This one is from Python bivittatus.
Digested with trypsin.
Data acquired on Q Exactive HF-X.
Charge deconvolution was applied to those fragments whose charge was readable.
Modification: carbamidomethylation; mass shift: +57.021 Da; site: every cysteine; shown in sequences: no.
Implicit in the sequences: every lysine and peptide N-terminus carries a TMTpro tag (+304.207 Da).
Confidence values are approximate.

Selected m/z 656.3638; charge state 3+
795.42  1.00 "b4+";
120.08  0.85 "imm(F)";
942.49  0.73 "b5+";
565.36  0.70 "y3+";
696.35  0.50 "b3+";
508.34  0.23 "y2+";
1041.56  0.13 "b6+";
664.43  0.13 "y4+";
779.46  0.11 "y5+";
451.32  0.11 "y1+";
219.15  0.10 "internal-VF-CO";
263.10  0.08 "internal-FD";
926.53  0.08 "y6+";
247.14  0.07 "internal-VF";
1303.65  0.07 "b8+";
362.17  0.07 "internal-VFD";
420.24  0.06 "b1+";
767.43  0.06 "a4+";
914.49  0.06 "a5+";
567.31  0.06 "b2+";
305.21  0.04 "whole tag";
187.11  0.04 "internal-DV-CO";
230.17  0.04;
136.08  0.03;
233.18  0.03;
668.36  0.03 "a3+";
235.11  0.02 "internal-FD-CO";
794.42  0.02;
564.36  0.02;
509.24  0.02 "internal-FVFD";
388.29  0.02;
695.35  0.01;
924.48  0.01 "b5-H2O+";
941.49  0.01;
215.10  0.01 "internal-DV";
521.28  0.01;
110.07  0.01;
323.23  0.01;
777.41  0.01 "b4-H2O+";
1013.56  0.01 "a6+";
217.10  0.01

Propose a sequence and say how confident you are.
DFEVFVFDVGGK
Match confidence: 99%

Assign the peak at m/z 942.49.
The peak at m/z 942.49 belongs to b5+, i.e. the first 5 residues (DFEVF), charge 1+.